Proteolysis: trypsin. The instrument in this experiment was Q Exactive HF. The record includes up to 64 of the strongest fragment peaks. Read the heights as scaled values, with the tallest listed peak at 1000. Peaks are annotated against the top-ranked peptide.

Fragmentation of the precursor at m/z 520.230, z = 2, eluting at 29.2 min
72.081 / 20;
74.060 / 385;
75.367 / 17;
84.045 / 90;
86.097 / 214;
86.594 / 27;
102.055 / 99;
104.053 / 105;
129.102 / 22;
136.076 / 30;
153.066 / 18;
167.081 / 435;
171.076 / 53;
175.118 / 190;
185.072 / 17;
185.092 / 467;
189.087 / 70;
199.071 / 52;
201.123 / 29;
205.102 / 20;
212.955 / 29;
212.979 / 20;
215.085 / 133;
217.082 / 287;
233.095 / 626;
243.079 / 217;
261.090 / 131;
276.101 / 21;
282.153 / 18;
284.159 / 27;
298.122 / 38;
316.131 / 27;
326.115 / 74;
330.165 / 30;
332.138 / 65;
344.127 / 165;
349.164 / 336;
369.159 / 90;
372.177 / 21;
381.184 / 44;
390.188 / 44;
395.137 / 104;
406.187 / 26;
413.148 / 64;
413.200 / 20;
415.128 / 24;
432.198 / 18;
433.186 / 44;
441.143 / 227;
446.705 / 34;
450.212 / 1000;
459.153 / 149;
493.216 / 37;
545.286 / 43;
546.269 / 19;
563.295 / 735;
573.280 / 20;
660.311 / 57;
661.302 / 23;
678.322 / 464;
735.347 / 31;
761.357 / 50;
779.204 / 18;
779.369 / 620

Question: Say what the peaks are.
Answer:
175.118 y1 +R
349.164 y2 +C(+71.04)
450.212 y3 +T
563.295 y4 +L
282.153 y4++
678.322 y5 +D
779.369 y6 +T
390.188 y6++
261.090 b2 +EM
332.138 y2-NH3
432.198 y3-H2O
433.186 y3-NH3
545.286 y4-H2O
546.269 y4-NH3
660.311 y5-H2O
661.302 y5-NH3
761.357 y6-H2O
381.184 y6-H2O++
446.705 y7-H2O++
243.079 b2-H2O
344.127 b3-H2O
459.153 b4-H2O
102.055 a1
233.095 a2
189.087 TD-CO internal
199.071 TD-H2O internal
217.082 TD internal
276.101 TC(+71.04) internal
330.165 TDL internal
74.060 imm T
84.045 imm E-H2O
86.097 imm L/I
104.053 imm M

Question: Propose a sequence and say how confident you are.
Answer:
1) EMTDLTC(+71.04)R (firm)

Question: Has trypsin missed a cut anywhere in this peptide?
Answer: The peptide contains none.